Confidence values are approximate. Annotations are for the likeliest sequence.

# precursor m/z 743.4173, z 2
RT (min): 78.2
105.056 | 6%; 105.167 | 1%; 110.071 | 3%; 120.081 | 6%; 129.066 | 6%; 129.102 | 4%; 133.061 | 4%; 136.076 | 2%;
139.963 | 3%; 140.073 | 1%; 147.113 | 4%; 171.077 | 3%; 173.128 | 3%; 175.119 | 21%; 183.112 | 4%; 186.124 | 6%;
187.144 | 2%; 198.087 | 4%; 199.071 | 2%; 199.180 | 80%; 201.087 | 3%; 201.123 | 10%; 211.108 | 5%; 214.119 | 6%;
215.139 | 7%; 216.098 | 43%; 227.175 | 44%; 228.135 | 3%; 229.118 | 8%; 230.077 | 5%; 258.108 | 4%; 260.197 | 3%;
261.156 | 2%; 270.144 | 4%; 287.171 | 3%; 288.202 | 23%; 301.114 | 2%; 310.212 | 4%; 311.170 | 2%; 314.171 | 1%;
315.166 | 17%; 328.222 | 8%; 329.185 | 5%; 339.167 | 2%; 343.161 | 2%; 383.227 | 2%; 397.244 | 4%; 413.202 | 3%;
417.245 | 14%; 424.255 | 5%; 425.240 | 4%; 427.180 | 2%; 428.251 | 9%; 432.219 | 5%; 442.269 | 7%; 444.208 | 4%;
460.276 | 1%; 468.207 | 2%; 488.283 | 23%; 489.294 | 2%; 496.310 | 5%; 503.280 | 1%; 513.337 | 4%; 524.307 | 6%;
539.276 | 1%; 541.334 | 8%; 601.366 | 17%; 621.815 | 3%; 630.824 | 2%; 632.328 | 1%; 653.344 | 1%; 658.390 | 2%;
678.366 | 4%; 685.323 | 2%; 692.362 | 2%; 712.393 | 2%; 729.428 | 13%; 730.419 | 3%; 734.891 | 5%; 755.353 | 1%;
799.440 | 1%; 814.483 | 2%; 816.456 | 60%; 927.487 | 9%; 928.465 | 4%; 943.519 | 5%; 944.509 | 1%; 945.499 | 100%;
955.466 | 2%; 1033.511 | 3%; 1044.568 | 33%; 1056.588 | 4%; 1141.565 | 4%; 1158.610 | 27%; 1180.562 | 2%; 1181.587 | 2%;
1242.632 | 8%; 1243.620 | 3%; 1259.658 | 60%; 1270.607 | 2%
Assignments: 175.12 -> y1; 288.20 -> y2; 417.25 -> y3; 488.28 -> y4; 601.37 -> y5; 729.43 -> y6; 816.46 -> y7; 945.50 -> y8; 1044.57 -> y9; 1158.61 -> y10; 1259.66 -> y11; 227.18 -> b2; 328.22 -> b3; 442.27 -> b4; 541.33 -> b5; 712.39 -> y6-17; 927.49 -> y8-18; 928.47 -> y8-17; 1242.63 -> y11-17; 621.82 -> y11-17(2+); 678.37 -> y12-17(2+); 310.21 -> b3-18; 424.26 -> b4-18; 425.24 -> b4-17; 524.31 -> b5-17; 653.34 -> b6-17; 199.18 -> a2; 513.34 -> a5; 186.12 -> internal NV-28; 187.14 -> internal IT-28; 198.09 -> internal TN-18; 201.09 -> internal AE; 201.12 -> internal VE-28; 211.11 -> internal VE-18; 214.12 -> internal NV; 215.14 -> internal IT; 216.10 -> internal TN; 229.12 -> internal VE; 314.17 -> internal LAE; 315.17 -> internal TNV; 343.16 -> internal NVE; 428.25 -> internal ITNV; 444.21 -> internal TNVE
Putative peptide: LITNVESQLAEIR, 99%
PTMs: none | Calculated mass: 1484.8199 Da | Cleavages seen: 11 of 12 | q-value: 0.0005 | Residues the ladder does not order: none

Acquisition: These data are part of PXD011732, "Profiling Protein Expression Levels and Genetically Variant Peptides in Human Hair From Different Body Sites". Sample organism: Homo sapiens. Protein digestion was performed with trypsin. The peptide ions were fragmented by HCD; the mass spectrometer was Q Exactive.